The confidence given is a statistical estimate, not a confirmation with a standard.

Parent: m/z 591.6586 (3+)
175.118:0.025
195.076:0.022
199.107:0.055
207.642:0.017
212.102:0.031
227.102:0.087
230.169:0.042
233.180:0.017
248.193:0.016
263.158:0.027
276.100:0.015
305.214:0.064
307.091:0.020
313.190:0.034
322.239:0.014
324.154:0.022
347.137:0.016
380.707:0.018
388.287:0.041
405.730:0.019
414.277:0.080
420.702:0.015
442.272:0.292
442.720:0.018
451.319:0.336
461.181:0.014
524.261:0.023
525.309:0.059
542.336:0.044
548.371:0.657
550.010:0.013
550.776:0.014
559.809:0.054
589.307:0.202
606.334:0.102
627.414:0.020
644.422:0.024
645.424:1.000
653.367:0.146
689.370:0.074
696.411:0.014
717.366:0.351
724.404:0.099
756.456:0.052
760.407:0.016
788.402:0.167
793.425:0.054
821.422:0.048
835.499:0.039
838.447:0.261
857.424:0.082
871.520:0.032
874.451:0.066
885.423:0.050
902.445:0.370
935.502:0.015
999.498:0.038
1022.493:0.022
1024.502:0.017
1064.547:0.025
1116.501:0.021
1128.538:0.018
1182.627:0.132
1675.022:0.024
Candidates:
1) [TMTpro]-HM[Oxidation]QANPEPPK[TMTpro], 0.99
Elemental formula: C65[13C]14H127N17[15N]4O22S
Calculated monoisotopic mass: 1771.9536 Da
Share of listed intensity explained: 82%
Cleavages seen: 9 of 9
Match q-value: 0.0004
From protein: Ras suppressor protein 1 (Rsu1, Q01730)
Protein's organism: Mus musculus
Measured neutral mass: 1771.954 Da
Order not fixed by the main ion series: none
Fragment annotation:
ion	m/z
internal PE-28	199.11
internal NP	212.10
internal PE	227.10
internal M[Oxidation]Q	276.10
whole tag	305.21
internal PEP	324.15
internal M[Oxidation]QA	347.14
a1	414.28
b1	442.27
b5-18^2	442.72
y1	451.32
internal M[Oxidation]QAN	461.18
b2-64	525.31
y2	548.37
b2	589.31
y3-18	627.41
y3	645.42
b3-64	653.37
a3	689.37
b3	717.37
b4-64	724.40
y4-18	756.46
a4	760.41
b4	788.40
b5-64	838.45
y5	871.52
a5	874.45
b5-17	885.42
b5	902.45
b6-64	935.50
b6	999.50
b7-64	1064.55
b7	1128.54

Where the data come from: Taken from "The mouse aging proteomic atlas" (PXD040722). This one is from Mus musculus. Digested with trypsin. Measurements were performed with Orbitrap Fusion Lumos as the instrument.